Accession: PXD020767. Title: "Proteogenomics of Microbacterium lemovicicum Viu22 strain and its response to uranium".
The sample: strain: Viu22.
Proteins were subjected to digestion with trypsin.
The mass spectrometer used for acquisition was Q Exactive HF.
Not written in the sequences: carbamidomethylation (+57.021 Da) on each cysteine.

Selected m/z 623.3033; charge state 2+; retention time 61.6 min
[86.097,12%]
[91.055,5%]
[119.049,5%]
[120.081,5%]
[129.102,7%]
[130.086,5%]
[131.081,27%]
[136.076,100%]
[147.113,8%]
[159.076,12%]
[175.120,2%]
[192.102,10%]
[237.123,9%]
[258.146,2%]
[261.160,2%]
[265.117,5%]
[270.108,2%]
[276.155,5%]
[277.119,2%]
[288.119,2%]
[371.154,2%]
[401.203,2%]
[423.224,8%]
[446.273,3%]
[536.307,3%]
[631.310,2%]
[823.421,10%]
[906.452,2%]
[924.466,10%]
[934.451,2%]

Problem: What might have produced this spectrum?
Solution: SAYTGTELFEK
How sure: 99%
Alternative assignments: none

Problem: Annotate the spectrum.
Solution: 136.076 Y immonium, 131.081 a2, 86.097 L/I immonium, 159.076 b2, 924.466 y8, 823.421 y7, 237.123 int. YT-CO, 147.113 y1, 423.224 y3, 129.102 y1-H2O, 130.086 y1-NH3, 276.155 y2, 265.117 int. YT, 120.081 F immonium, 536.307 y4, 277.119 int. FE, 288.119 int. GTE, 261.160 int. LF, 258.146 y2-H2O, 906.452 y8-H2O, 401.203 int. GTEL, 270.108 int. GTE-H2O